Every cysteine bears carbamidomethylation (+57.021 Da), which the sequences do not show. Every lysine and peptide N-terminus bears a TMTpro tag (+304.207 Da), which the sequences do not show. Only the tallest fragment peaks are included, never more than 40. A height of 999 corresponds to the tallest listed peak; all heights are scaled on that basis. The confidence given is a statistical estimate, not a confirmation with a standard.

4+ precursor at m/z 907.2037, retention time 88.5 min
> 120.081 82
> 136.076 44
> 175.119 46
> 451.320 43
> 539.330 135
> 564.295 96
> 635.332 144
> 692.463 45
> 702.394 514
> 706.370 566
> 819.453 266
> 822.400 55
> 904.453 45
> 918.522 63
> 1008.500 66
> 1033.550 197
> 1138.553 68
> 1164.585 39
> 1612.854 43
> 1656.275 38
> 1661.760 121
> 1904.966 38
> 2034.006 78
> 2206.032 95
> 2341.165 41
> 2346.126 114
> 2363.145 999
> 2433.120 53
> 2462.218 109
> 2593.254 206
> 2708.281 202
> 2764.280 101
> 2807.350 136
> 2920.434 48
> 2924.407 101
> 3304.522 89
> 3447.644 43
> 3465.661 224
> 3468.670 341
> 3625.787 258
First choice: no peptide assigned
Observed mass: 3624.786 Da

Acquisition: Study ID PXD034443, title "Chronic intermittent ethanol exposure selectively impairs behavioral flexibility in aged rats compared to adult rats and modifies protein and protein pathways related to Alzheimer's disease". Source species: Rattus norvegicus. Sample conditions: material: hippocampus; time: aged (70 weeks old at start); tmt mix: ethanol gavage and water gavage rats; fraction: 2. Protease: trypsin. Mass spectrometer: Q Exactive HF.